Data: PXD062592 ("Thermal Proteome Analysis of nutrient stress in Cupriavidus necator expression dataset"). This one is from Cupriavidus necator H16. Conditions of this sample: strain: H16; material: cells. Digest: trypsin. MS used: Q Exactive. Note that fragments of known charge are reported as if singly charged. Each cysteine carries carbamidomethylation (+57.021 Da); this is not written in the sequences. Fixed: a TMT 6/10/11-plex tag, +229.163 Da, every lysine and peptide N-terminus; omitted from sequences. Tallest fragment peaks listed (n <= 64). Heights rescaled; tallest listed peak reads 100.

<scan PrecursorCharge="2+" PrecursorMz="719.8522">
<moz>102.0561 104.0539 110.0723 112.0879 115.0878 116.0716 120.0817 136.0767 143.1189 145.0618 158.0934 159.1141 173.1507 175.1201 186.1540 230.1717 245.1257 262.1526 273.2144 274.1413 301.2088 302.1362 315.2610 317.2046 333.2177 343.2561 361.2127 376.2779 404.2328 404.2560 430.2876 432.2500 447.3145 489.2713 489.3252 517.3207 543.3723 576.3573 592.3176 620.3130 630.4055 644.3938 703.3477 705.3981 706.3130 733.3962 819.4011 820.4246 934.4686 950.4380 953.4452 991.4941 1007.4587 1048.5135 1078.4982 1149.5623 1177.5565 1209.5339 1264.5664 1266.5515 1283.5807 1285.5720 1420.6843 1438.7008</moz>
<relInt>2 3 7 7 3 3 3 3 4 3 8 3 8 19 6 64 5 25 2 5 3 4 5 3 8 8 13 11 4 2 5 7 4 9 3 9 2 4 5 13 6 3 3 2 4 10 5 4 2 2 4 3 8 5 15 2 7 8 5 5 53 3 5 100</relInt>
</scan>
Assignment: MAGMLSGGGGESR
Match confidence: 99%
PTMs: only the fixed ones | Elemental formula: C54[13C]4H100N17[15N]O20S2 | Precursor error: -0.6 ppm | Share of listed intensity explained: 63% | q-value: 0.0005 | Residues whose order the peaks leave open: none
Peak assignments:
* 175.1201 = y1
* 262.1526 = y2
* 706.3130 = y8
* 819.4011 = y9
* 950.4380 = y10
* 1007.4587 = y11
* 1078.4982 = y12
* 361.2127 = b1
* 432.2500 = b2
* 489.2713 = b3
* 620.3130 = b4
* 733.3962 = b5
* 820.4246 = b6
* 934.4686 = b8
* 991.4941 = b9
* 1048.5135 = b10
* 1177.5565 = b11
* 158.0934 = y1-NH3
* 245.1257 = y2-NH3
* 333.2177 = a1
* 404.2560 = a2
* 592.3176 = a4
* 705.3981 = a5
* 1149.5623 = a11
* 1438.7008 = parent
* 102.0561 = imm E
* 104.0539 = imm M
* 112.0879 = imm R-NH3
* 230.1717 = whole tag